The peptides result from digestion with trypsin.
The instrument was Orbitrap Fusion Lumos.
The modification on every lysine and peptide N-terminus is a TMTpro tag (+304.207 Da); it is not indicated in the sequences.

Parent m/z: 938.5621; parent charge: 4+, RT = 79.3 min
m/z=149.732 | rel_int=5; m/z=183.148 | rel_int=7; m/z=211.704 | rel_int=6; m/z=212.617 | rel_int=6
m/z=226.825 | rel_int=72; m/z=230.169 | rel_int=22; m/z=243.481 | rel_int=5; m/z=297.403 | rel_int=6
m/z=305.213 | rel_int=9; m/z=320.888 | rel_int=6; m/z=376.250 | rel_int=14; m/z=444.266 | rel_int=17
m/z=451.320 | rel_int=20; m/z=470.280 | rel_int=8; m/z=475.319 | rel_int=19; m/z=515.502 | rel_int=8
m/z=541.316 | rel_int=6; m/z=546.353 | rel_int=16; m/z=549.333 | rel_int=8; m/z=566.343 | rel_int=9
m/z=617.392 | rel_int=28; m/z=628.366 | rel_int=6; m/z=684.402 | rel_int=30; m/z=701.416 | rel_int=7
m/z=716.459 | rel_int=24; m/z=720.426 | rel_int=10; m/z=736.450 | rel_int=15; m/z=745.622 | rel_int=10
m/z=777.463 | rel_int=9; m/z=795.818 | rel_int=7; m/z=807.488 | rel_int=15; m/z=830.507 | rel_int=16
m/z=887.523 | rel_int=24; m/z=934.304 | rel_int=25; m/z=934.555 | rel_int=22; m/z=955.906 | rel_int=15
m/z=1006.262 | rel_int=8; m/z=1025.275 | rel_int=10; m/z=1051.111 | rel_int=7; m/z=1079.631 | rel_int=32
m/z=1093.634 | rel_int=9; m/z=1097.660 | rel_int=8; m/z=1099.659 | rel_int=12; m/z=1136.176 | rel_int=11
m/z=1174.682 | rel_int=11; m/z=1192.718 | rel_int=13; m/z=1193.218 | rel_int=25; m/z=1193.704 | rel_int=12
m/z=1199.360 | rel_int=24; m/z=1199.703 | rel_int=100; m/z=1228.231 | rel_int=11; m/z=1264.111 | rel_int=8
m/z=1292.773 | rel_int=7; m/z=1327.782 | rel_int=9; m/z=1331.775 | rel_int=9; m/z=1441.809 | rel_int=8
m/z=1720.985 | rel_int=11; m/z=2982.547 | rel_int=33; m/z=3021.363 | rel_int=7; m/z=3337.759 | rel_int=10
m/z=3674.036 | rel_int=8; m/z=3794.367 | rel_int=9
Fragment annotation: y1 +K 451.320, y2 +D 566.343, y4 +GI 736.450, y5 +A 807.488, y9^2 777.463, y12^2 +GKD 1079.631, y13^2 +I 1136.176, y14^2 +L 1192.718, y15^2 +A 1228.231, y17^2 +AQ 1327.782, b1 +A 376.250, b2 +V 475.319, b3 +A 546.353, b4 +A 617.392, b5 +V 716.459, b6 +N 830.507, b7 +G 887.523, b9 +PI 1097.660, b17^2 1099.659, parent-NH3^4 934.304, whole tag 305.213, parent-NH3^4 isotope 934.555, y14^2 isotope 1193.218
Proposed sequence: AVAAVNGPIAQALIGKDAKDQAGIDK
How sure: about even, 50%
Alternatives: AVAAVNGPIAQAILGKDAKDQAGIDK [about even, 50%]
Mass alone cannot separate the I and L versions.